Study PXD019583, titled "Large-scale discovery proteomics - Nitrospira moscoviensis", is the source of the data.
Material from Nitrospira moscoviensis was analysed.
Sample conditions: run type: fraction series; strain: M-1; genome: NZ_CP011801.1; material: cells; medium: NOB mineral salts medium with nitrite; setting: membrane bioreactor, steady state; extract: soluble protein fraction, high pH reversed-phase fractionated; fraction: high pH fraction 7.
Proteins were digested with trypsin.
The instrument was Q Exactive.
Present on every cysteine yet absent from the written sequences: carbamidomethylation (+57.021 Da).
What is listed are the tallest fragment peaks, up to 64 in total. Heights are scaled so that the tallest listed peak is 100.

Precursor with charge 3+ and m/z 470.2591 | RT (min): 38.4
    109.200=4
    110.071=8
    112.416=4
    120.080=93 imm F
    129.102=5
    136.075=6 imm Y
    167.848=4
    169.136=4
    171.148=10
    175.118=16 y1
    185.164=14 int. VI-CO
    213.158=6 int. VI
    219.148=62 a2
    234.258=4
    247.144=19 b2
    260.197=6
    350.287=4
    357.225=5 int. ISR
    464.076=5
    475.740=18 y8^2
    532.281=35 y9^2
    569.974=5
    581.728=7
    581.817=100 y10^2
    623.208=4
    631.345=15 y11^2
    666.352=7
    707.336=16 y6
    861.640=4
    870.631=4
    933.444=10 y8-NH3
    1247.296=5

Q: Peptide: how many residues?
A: Residues: 12.

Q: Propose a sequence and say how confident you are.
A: FVVISRPGQSYR (confidence 99%)

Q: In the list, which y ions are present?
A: y1, y6, y8, y9, y10 and y11.

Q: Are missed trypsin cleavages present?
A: Zero.

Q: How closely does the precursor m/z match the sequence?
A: theoretical_mz=470.2614; error=-4.8 ppm.